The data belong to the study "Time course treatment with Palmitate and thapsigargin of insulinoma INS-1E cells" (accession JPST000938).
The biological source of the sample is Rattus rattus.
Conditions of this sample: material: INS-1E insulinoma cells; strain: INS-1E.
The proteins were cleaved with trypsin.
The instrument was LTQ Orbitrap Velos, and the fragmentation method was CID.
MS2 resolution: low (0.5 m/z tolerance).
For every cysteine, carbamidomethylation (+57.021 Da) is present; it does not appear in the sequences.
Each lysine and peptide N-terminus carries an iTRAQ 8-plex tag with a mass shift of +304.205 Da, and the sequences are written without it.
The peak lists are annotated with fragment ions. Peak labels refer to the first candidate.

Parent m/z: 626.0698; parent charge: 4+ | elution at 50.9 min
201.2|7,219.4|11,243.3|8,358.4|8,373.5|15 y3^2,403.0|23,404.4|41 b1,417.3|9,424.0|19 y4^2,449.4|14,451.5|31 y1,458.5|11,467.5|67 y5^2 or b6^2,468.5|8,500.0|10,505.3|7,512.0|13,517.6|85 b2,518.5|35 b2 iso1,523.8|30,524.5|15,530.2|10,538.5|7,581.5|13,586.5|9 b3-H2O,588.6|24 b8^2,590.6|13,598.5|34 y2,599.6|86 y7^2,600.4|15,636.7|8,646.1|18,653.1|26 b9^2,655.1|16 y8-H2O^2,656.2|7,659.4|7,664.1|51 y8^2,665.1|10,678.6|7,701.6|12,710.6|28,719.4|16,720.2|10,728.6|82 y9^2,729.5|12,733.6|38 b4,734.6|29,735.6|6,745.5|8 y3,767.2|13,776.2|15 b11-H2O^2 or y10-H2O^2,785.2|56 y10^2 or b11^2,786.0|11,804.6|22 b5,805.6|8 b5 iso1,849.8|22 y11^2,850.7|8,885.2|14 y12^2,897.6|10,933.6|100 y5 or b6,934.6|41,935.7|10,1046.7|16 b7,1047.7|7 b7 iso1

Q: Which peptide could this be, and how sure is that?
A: {"VISEAELEEYTSTM[+15.9949]M[+15.9949]K": "99%"}

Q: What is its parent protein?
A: Secretagogin (Scgn, F1LN07, Rattus norvegicus), residues 144 to 159.